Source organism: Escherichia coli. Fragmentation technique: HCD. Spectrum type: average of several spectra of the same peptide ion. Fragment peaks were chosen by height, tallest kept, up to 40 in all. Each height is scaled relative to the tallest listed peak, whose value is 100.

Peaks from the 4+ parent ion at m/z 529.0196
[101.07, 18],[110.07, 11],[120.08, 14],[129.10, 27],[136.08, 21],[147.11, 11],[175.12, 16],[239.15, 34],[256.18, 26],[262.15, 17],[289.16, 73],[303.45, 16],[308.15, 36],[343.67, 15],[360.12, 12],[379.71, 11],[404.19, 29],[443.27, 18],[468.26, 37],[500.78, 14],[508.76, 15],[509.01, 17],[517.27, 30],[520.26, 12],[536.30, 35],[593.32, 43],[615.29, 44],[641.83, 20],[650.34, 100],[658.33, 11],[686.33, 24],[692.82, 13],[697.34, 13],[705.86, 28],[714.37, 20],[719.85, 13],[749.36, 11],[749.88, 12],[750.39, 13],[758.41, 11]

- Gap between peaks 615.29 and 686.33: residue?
  Delta = 71.04; match: alanine (A) (residue mass 71.04).

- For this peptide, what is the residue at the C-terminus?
  Arginine, R.

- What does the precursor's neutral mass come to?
  2112.049 Da. Working: subtract the proton mass 1.00728 from the m/z, then multiply by 4.

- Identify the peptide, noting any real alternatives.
  VRPDM[+15.9949]AQNNADRLVIDGGR
Assignment confidence: 99%
Next best: n/a

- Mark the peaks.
  Q immonium at 101.07, b2-NH3++ at 120.08, y1+ at 175.12, b2-NH3+ at 239.15, b2+ at 256.18, y3+ at 289.16, b5++ at 308.15, b6++ at 343.67, int. PDM[+15.9949] at 360.12, y4+ at 404.19, y8++ at 443.27, b4+ at 468.26, y9++ at 500.78, y5+ at 517.27, y10++ at 536.30, y11++ at 593.32, b5+ at 615.29, y12-NH3++ at 641.83, y12++ at 650.34, a6+ at 658.33, b6+ at 686.33, b12++ at 692.82, y13-NH3++ at 705.86, y13++ at 714.37, b13++ at 749.36, b7-CH4SO+ at 750.39

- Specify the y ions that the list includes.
  y1, y3, y4, y5, y8, y9, y10, y11, y12 and y13.

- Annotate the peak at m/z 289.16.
  m/z 289.16 is due to y3+, that is, the last 3 residues (GGR), charge 1+.

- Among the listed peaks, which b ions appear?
  b2, b4, b5, b6, b12 and b13.